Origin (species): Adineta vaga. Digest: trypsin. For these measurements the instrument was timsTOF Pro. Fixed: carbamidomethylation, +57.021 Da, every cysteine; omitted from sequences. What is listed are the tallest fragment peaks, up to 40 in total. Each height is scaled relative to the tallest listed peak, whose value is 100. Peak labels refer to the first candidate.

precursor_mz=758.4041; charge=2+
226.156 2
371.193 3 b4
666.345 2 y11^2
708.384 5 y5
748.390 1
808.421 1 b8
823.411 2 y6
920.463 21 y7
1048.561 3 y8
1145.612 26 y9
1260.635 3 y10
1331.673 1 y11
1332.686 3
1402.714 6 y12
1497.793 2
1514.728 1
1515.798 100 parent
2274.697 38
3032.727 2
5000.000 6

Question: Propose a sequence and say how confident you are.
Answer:
  IAADPKPDLFWSR - high

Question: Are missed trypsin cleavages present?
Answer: None.